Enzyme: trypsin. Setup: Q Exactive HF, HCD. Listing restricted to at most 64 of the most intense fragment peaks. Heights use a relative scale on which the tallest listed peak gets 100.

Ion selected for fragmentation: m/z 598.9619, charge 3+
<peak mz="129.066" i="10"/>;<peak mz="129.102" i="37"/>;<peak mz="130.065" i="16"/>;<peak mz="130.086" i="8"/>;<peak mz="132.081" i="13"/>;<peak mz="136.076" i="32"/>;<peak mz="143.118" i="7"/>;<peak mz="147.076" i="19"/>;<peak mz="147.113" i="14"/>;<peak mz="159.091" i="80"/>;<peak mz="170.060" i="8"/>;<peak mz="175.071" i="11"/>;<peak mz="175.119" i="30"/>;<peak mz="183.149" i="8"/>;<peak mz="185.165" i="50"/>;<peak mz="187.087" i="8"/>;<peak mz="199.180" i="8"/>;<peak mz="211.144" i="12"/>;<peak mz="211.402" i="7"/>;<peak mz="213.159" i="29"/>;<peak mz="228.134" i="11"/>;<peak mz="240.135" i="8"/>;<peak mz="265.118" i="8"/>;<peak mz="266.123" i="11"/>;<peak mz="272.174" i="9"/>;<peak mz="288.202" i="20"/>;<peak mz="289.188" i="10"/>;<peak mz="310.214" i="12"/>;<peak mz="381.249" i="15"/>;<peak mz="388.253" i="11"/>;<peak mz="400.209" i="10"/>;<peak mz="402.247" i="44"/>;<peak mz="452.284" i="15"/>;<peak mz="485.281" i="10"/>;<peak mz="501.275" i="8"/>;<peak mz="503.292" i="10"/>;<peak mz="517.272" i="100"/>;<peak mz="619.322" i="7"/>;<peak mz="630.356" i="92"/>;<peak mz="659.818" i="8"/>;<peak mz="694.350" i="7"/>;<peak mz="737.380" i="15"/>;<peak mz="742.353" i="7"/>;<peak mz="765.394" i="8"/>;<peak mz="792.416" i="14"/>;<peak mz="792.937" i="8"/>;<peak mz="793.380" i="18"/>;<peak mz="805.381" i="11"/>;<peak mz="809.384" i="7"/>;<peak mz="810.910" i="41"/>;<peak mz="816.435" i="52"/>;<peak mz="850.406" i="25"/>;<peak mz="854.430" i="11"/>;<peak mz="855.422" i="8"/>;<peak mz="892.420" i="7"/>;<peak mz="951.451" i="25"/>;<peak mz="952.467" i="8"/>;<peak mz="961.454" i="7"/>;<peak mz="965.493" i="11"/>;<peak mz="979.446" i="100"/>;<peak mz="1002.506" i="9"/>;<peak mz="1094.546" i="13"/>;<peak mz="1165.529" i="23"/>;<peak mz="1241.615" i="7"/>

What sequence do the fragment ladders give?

The precursor has m/z 598.9619 and charge 3+, which gives a neutral mass of 1793.864 Da.

y series, C-terminal end first, starting from the mass of water plus a proton (19.018):
y1 175.119: +156.101 = R
y2 288.202: +113.083 = L/I
y3 402.247: +114.045 = N
y4 517.272: +115.025 = D
y5 630.356: +113.084 = L/I
y6 816.435: +186.079 = W
y? 1002.506: +186.071 = a gap consistent with W, or A + D, or E + G
End of the y ladder to MH+: 792.37 = a gap (residues unknown)

b series | from N-terminus | start H+ (1.007):
b2 175.071: +174.064 = a mass that would fit S + S
b? 501.275: +326.204 = a gap (residues unknown)
b? 793.380: +292.105 = a gap consistent with E + Y
b? 850.406: +57.026 = G
b? 979.446: +129.040 = E
b? 1165.529: +186.083 = W

Partial sequence: (174.064 Da)(326.204 Da)(292.105 Da)GEWLDNLR. Any L could be I.

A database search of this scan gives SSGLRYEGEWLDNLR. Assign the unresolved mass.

SS weighs 174.064, for the gap of 174.064.
GLR weighs 326.207, for the gap of 326.204.
YE weighs 292.106, for the gap of 292.105.
Total: 1793.870 Da calculated, 1793.864 Da from the precursor.

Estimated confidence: 99%
Fragment ions: immonium Y 136.076; a2 147.076; immonium W 159.091; b2 175.071; y1 175.119; NL internal 228.134; y2 288.202; y6-NH3++ 400.209; y3 402.247; b5 501.275; y4 517.272; y5 630.356; a7 765.394; b7 793.380; y13++ 810.910; y6 816.435; b8 850.406; y14++ 854.430; a9 951.451; b9 979.446; y8 1002.506; b10 1165.529